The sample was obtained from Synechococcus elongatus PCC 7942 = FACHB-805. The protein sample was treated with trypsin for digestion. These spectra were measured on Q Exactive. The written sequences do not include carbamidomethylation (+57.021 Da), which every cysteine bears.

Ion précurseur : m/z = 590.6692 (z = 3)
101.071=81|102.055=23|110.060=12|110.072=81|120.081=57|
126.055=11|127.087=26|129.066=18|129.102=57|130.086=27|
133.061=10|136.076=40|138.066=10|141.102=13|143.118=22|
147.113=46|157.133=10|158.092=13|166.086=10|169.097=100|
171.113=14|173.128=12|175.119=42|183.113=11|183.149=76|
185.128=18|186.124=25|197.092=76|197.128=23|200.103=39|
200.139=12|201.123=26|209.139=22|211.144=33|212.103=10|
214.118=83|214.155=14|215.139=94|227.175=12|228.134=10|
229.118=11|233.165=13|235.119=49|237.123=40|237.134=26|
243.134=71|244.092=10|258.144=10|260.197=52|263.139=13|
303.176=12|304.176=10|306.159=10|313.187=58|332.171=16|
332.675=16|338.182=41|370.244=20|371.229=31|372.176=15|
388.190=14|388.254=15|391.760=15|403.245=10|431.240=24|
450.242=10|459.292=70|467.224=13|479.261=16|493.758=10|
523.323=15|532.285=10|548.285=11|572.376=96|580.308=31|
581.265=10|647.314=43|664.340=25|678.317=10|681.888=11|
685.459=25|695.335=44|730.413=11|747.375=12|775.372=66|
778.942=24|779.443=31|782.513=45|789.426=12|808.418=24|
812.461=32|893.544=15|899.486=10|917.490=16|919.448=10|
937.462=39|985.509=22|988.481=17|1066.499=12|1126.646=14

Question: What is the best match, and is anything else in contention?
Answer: VNPPHVTDQPIIAQLK (confidence 99%)

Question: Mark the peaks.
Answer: 572.376 -> y5, 214.118 -> b2, 101.071 -> immonium Q, 110.072 -> immonium H, 197.092 -> b2-NH3, 459.292 -> y4, 313.187 -> internal-IAQ, 129.102 -> y1-H2O, 260.197 -> y2, 147.113 -> y1, 782.513 -> y7, 647.314 -> internal-PPHVTD, 338.182 -> internal-HVT, 371.229 -> y3-NH3, 779.443 -> y14²⁺ isotope, 130.086 -> y1-NH3, 186.124 -> a2, 685.459 -> y6, 431.240 -> internal-PPHV, 778.942 -> y14²⁺, 370.244 -> y3-H2O, 988.481 -> b9, 332.171 -> internal-PPH, 523.323 -> internal-PIIAQ, 893.544 -> y8-NH3, 391.760 -> y7²⁺, 388.254 -> y3, 1126.646 -> y10, 681.888 -> y12²⁺, 730.413 -> y13²⁺, 678.317 -> internal-PHVTDQ, 532.285 -> internal-PPHVT

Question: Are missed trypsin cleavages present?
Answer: No missed cleavages.

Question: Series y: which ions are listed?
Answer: y1, y2, y3, y4, y5, y6, y7, y10, y12, y13 and y14.

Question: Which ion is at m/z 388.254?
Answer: At m/z 388.254: y3, corresponding to the last 3 residues (QLK), charge 1+.